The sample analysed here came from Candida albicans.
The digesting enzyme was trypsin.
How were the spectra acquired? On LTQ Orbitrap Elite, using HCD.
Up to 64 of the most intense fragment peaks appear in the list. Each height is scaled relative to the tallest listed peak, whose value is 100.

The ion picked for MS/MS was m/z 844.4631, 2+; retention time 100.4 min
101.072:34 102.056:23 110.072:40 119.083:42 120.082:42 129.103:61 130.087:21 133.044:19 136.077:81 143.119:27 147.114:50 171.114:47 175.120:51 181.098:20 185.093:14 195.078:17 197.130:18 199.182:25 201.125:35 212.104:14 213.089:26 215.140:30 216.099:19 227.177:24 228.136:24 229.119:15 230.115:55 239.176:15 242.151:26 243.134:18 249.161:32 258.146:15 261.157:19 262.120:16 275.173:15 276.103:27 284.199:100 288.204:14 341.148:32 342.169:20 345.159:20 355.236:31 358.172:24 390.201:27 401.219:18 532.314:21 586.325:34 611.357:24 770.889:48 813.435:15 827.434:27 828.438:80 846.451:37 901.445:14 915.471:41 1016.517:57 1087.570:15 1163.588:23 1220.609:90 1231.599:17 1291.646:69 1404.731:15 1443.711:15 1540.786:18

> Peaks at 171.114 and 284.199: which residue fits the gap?
Here the gap is 113.085, a match for leucine or isoleucine (L/I) with its residue mass of 113.084.

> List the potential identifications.
GILLAGFTSPQSNQVR (confidence 99%)

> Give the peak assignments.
{"175.120": "y1", "828.438": "y7", "915.471": "y8", "1016.517": "y9", "1163.588": "y10", "1220.609": "y11", "1291.646": "y12", "1404.731": "y13", "171.114": "b2", "284.199": "b3", "143.119": "a2", "242.151": "internal-LAG", "355.236": "internal-LLAG", "101.072": "imm Q", "120.082": "imm F"}

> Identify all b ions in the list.
b2 and b3.